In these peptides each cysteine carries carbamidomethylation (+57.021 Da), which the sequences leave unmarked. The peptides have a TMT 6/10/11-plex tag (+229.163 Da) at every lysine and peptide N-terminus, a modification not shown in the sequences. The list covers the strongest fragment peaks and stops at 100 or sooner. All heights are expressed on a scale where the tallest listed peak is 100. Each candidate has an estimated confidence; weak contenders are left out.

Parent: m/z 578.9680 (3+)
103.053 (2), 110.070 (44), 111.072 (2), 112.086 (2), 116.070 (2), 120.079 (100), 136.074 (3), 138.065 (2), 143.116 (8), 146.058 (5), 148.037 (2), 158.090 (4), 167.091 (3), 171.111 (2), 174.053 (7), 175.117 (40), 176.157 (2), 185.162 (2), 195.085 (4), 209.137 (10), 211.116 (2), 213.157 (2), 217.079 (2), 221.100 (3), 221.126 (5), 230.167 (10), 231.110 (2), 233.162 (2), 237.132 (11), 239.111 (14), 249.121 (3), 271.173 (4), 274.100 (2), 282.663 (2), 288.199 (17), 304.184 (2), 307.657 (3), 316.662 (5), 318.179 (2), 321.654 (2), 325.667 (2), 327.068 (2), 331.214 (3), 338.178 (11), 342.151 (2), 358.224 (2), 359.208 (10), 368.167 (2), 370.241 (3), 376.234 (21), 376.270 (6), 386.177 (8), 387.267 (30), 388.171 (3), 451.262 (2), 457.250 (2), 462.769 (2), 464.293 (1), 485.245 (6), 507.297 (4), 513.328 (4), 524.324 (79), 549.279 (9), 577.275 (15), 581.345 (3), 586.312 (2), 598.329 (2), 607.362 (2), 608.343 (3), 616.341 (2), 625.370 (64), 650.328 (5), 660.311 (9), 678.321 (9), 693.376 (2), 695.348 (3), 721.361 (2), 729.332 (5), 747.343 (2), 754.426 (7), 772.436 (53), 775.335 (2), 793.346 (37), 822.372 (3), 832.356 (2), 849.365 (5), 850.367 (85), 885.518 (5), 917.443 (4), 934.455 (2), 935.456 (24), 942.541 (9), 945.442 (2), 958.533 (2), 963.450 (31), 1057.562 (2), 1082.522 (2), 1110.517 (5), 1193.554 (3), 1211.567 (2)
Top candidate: EW[Dioxidation]TDGLFTHVLR
Confidence: 0.90
Monoisotopic mass: 1733.8940 Da | Intensity explained: 87% | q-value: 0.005 | From protein: Dynein heavy chain, cytoplasmic (NEMVEDRAFT_v1g241316, A7RXA1) | Organism: Nematostella vectensis | Neutral mass: 1733.882 Da | Residues whose order the peaks leave open: none
Explained peaks:
110.070,imm H
111.072,imm H iso1
112.086,imm R-NH3
120.079,imm F
143.116,int. GL-CO
158.090,y1-NH3
171.111,int. GL
175.117,y1
185.162,int. VL-CO
209.137,int. HV-CO
211.116,int. TH-CO
213.157,int. VL
217.079,int. TD
221.100,int. TH-H2O
221.126,int. FT-CO
230.167,tag ion
231.110,int. FT-H2O
237.132,int. HV
239.111,int. TH
249.121,int. FT
271.173,y2-NH3
274.100,int. TDG
288.199,y2
304.184,y5-H2O^2+
318.179,int. GLF
331.214,a1
338.178,int. THV
359.208,b1
368.167,int. FTH-H2O
370.241,y3-NH3
386.177,int. FTH
387.267,y3
451.262,int. THVL
462.769,y8-H2O^2+
485.245,int. FTHV
507.297,y4-NH3
524.324,y4
549.279,a2
577.275,b2
607.362,y5-H2O
608.343,y5-NH3
625.370,y5
650.328,a3
660.311,b3-H2O
678.321,b3
754.426,y6-H2O
772.436,y6
775.335,b4-H2O
793.346,b4
822.372,a5
832.356,b5-H2O
850.367,b5
885.518,y7
935.456,a6
942.541,y8
945.442,b6-H2O
963.450,b6
1057.562,y9
1082.522,a7
1110.517,b7
1193.554,b8-H2O
1211.567,b8

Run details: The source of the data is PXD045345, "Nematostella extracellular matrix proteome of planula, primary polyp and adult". Organism of origin: Nematostella vectensis. Recorded for this sample: material: decellularized mesoglea (extracellular matrix). Protein digestion was performed with trypsin. Recorded on Q Exactive.